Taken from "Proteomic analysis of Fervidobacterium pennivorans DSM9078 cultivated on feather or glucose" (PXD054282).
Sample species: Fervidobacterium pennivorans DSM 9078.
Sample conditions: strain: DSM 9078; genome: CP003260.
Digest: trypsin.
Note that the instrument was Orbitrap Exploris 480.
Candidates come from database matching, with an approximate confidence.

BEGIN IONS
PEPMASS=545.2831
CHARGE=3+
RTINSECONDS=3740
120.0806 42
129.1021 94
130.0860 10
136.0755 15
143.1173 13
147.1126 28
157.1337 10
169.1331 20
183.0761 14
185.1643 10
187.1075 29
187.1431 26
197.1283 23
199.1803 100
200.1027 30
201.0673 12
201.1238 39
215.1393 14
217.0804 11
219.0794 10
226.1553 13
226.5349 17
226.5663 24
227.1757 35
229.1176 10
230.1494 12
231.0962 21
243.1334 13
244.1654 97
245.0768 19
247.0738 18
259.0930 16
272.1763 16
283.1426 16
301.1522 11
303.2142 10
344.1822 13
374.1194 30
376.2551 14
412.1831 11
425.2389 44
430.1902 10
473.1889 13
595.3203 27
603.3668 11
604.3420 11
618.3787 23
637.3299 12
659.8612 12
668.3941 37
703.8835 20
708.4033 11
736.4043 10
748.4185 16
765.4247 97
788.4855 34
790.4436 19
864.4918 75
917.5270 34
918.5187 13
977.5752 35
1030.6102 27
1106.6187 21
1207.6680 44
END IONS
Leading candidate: MDEEVLEGIEITKK, fairly confident
Chemical formula: C70H120N16O26S | Error: -0.3 ppm | Matched intensity: 18% | Backbone bonds with an ion: 7 of 13 | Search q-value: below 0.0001 | Protein: Ion-translocating oxidoreductase complex subunit C (rnfC, H9U9Z4) | Residues: 176-189 | Measured neutral mass: 1632.827 Da | Cleavage: one end was not made by the enzyme | Order not shown by the fragments: M1-D2, E3-V5, G8-I9, E10-I11, T12-K13
Labelled peaks: y1-18 at 129.1021, y1-17 at 130.0860, y1 at 147.1126, a2 at 219.0794, b2 at 247.0738, y3 at 376.2551, y5 at 618.3787, y7 at 788.4855, y8 at 917.5270, y9 at 1030.6102